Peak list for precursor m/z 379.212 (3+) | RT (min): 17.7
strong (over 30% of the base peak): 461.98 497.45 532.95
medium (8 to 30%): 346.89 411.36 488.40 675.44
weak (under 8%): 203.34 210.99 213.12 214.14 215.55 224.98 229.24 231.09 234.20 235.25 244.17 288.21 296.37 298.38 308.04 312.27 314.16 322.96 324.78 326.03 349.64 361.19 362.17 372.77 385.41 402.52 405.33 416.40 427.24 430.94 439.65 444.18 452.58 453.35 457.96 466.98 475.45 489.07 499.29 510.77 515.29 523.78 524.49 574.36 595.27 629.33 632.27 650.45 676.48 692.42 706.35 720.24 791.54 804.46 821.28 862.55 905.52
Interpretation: AAATETFRLR
Chance of being right: 99%
PTMs: none
Share of listed intensity explained: 59%
Bonds covered: 5 of 9
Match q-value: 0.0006
Protein match: MYOsin heavy chain structural genes (myo-5, Q21000)
Location: 1486-1495
Protein's organism: Caenorhabditis elegans
Neutral mass: 1134.614 Da
Ion assignments:
* 497.45 = y_8 2+
* 532.95 = y_9 2+
* 461.98 = y_7 2+
* 675.44 = y_5-NH3
* 488.40 = y_8-H2O 2+
* 346.89 = y_5 2+ or b_7 2+
* 411.36 = y_6 2+
* 288.21 = y_2
* 676.48 = y_5-NH3 13C
* 214.14 = b_3

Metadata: Organism of origin: Caenorhabditis elegans. Sample details: strain: N2; genotype: wild type; material: whole worms; time: young adult; extract: amyloid enrichment (water-recovered, NaCl-precipitated insoluble fraction). Enzyme: trypsin. MS instrument: Orbitrap Fusion Lumos | fragmentation: HCD. The fragment scans are low resolution (about ±0.5 m/z).